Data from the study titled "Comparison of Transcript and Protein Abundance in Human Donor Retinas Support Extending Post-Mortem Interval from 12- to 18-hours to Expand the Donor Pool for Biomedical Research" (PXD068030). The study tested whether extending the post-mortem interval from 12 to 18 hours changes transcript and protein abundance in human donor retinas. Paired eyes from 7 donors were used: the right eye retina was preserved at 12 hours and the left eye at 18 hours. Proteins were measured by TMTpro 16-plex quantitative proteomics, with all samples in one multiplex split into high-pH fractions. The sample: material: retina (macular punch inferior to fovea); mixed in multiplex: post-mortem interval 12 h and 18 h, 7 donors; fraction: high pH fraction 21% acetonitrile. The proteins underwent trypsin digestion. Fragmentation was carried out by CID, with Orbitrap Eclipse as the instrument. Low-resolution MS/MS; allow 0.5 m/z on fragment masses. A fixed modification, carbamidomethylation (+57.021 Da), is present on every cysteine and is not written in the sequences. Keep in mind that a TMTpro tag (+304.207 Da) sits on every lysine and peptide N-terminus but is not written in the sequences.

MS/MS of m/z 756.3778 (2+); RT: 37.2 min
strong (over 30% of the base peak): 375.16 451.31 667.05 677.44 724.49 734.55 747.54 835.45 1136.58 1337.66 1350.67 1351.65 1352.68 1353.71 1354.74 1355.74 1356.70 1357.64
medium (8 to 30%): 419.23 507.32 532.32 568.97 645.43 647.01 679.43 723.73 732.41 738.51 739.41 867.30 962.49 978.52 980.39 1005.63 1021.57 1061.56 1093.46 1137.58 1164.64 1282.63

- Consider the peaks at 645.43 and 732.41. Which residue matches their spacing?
  The peaks are 86.98 apart, matching serine (S) with residue mass 87.03.

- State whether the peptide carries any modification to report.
  No, none to report.

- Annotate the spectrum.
  867.30: y7, 980.39: y8, 1093.46: y9, 419.23: b1, 532.32: b2, 645.43: b3, 732.41: b4, 1021.57: b6, 1337.66: b9, 962.49: y8-H2O, 747.54: precursor-H2O(2+)

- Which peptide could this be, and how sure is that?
  #1 NLLSCENSDR: almost certain, 99%

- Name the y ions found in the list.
  y7, y8 and y9.

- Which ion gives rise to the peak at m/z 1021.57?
  You are looking at b6 at m/z 1021.57, which corresponds to the first 6 residues (NLLSCE), charge 1+.

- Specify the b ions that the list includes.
  b1, b2, b3, b4, b6 and b9.